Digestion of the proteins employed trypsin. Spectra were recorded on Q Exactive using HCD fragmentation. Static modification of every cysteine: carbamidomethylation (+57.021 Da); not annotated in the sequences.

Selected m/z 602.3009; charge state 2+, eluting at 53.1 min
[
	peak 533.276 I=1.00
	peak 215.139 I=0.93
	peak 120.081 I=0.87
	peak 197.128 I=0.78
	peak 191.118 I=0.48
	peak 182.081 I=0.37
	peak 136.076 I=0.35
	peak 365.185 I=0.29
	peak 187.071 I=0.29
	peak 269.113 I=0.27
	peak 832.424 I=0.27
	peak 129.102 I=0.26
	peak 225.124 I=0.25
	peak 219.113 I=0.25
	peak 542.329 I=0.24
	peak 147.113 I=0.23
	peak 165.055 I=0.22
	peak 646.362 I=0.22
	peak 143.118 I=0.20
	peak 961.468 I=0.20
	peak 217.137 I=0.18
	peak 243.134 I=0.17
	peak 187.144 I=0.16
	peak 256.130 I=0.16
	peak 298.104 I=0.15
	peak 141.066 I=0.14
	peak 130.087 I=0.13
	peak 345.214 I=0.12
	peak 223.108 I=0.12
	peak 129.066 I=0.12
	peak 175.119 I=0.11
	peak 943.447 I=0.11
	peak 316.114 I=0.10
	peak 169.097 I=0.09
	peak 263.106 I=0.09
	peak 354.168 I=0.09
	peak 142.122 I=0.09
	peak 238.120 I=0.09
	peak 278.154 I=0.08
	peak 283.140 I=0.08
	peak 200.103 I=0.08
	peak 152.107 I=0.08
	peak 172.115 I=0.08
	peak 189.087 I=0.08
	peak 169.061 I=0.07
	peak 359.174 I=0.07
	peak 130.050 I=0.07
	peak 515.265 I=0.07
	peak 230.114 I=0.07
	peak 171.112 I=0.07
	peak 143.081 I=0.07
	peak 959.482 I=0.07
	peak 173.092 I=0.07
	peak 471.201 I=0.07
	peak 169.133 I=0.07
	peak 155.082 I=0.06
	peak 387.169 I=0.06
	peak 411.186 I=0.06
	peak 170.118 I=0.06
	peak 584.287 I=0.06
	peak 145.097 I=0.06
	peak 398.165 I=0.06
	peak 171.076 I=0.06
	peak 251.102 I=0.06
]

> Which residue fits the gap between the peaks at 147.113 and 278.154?
The gap amounts to 131.041; the matching residue is methionine (M) at residue mass 131.040.

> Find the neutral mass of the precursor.
Computed: 1202.587 Da. Method: (m/z − 1.00728) × 2.

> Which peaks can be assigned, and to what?
y1 (147.11), y2 (278.15), y3 (365.19), y5 (533.28), y6 (646.36), y8 (832.42), y9 (961.47), b2 (243.13), y1-H2O (129.10), y1-NH3 (130.09), y5-H2O (515.27), y9-H2O (943.45), b2-H2O (225.12), b3-H2O (354.17), b4-H2O (411.19), a2 (215.14), internal-PAS-H2O (238.12), internal-PAS (256.13), internal-EGE-H2O (298.10), internal-EGE (316.11), internal-PASM (387.17)

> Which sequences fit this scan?
ELEGELPASMK, 0.99

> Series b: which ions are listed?
b2.

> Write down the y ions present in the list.
y1, y2, y3, y5, y6, y8 and y9.